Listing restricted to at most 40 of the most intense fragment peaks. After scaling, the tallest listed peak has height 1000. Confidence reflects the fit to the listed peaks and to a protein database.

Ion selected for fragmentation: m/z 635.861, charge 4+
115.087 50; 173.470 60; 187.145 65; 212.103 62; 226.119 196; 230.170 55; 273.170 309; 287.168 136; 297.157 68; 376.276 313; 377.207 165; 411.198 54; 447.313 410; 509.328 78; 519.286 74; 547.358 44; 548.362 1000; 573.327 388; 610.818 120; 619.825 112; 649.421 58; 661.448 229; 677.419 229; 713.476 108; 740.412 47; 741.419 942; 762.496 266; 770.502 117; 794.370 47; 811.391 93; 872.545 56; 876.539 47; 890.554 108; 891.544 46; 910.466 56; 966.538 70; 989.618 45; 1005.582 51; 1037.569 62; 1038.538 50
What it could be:
- (tmt)-M(ox)PVPAPQANSLAEVQTITAK(tmt) - confident
PTMs: a TMT 6/10/11-plex tag on the N-terminus, oxidation on M1 and a TMT 6/10/11-plex tag on K20
Chemical formula: C106[13C]8H192N26[15N]2O34S
Explained intensity: 73%
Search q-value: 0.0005
From protein: Fibrocystin-L (CHLRE_07g340450v5, A0A2K3DKH4)
Residues: 481-500
Taxon: Chlamydomonas reinhardtii
Measured neutral mass: 2539.415 Da
Residues whose order the peaks leave open: P2-V3, P4-A5, P6-Q7, N9-E13
Fragment annotation: 376.276 is y1, 447.313 is y2, 548.362 is y3, 661.448 is y4, 762.496 is y5, 890.554 is y6, 989.618 is y7, 377.207 is b1, 573.327 is b3, 741.419 is b5, 966.538 is b7, 1037.569 is b8, 872.545 is y6-H2O, 509.328 is b3-CH4SO, 677.419 is b5-CH4SO, 226.119 is int PQ, 297.157 is int APQ, 411.198 is int PQAN, 230.170 is cleaved tag

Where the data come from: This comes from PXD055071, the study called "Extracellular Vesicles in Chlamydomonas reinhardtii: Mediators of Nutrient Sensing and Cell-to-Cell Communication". The sample derives from Chlamydomonas reinhardtii. Conditions of this sample: material: extracellular vesicles from culture medium. Proteins were proteolysed with trypsin. For these measurements the instrument was Orbitrap Fusion and fragmentation was done by HCD.